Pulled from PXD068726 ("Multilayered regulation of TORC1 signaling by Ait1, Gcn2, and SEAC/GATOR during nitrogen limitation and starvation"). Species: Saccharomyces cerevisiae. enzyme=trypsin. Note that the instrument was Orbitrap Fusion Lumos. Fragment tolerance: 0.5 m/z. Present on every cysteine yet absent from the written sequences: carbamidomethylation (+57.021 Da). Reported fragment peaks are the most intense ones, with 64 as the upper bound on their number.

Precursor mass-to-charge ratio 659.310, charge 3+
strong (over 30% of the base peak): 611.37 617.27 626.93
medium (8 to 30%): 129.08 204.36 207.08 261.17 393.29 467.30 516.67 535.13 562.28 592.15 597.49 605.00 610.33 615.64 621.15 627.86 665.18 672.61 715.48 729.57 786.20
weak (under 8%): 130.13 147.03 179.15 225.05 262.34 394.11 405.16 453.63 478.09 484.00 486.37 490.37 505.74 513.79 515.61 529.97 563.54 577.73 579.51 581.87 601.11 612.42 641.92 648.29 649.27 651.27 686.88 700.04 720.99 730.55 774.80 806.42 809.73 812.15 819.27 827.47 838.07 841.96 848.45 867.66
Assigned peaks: y1 147.03 | y2 204.36 | y3 261.17 | y5 405.16 | y9 848.45 | y12^2+ 615.64 | y13^2+ 672.61 | y14^2+ 729.57 | b2 225.05 | b8^2+ 516.67 | y1-H2O 129.08 | y16-H3PO4^2+ 827.47 | b2-H2O 207.08 | b5-H3PO4 535.13 | b6-H3PO4 648.29 | b8-H3PO4^2+ 467.30 | b12-H3PO4^2+ 686.88 | b15-H3PO4^2+ 809.73 | b16-H3PO4^2+ 838.07 | y15^2+ or b13^2+ 786.20 | precursor-H3PO4^3+ 626.93
What it could be:
1. SHT(ph)INLERPNNNTGSGGK, 0.55
2. S(ph)HTINLERPNNNTGSGGK, 0.45
Positional isomers that this scan does not fully resolve.
Species: Saccharomyces cerevisiae